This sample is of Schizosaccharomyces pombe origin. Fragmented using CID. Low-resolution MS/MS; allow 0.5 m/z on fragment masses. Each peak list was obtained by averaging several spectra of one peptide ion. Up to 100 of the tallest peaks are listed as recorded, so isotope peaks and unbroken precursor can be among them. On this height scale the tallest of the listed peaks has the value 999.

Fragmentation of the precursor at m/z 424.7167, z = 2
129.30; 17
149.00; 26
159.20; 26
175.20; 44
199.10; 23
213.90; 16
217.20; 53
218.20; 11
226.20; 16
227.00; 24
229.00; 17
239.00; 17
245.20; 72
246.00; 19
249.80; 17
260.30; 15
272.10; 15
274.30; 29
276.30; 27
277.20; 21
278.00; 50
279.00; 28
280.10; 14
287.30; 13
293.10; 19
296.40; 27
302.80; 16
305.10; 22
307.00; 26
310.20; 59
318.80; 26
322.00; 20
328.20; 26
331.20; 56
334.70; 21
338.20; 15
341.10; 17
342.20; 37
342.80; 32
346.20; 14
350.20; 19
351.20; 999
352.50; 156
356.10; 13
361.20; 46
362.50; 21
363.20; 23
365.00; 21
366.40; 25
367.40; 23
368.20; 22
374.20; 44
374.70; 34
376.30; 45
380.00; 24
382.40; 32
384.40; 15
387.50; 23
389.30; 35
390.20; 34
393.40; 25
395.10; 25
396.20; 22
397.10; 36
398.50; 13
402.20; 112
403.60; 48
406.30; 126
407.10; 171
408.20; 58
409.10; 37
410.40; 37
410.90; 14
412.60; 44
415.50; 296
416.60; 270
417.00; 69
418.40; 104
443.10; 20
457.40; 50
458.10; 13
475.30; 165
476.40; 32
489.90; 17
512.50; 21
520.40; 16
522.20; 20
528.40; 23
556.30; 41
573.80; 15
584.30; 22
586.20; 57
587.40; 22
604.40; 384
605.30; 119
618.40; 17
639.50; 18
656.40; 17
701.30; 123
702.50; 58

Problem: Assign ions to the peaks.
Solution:
175.20 y1
274.30 y2
361.20 y3
475.30 y4
604.40 y5
701.30 y6
351.20 y6++
245.20 b2
374.20 b3
217.20 a2
415.50 prec-H2O++
476.40 y4 M+1
605.30 y5 M+1

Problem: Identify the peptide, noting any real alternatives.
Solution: FPENSVR
Chance of being right: 99%
Competing matches: none

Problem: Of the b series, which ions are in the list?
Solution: b2 and b3.